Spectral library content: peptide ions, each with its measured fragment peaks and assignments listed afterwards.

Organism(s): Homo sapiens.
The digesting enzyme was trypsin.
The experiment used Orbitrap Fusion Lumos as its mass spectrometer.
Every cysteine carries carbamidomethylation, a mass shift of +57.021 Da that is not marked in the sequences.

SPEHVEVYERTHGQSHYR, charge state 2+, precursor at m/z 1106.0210
1097.51:100(precursor-NH3++)  1097.02:34(precursor-H2O++)  949.46:26(y15++)  175.12:21(y1)  1091.01:20  1075.99:14  1089.00:14  1013.98:12(y16++)  1092.00:10  940.95:9(y15-NH3++)
1085.50:9  1141.55:9(y9)  1077.01:9  679.30:9(b6)  1084.01:9  550.26:8(b5)  985.47:8(y8)  778.37:8(b7)  1088.51:7  1070.48:7(b9)
766.87:7(y12++)  884.41:7(y7)  451.20:7(b4)  1075.50:6  1027.98:6  1075.02:5  1082.51:5  338.18:4(y2)  747.36:4(y6)  1018.96:4(b17++)
1644.74:4(y13-NH3)  937.93:4  1142.57:4  423.20:4(a4)  475.24:3(y3)  1088.01:3  1067.00:3  1054.51:3  1417.65:3(y11-NH3 isotope)  1068.02:3
923.44:3(b8-H2O)  1416.63:3(y11-NH3)  1125.56:3  1465.69:3  831.39:3(y13++)  1005.46:3(y16-NH3++)  872.42:3(y14-NH3++)  967.45:3(y8-H2O)  1515.71:3(y12-NH3)  110.07:3(immonium H)
880.93:3(y14++)  522.27:3(a5)  928.42:3(b16-H2O++)  1063.02:2  1521.71:2(b13)  1829.18:2  1027.48:2  919.94:2  244.13:2  1327.60:2
825.40:2(b14++)  266.51:2  533.41:2  684.24:2  743.36:2  931.05:2  541.25:2  335.15:2
How sure: confident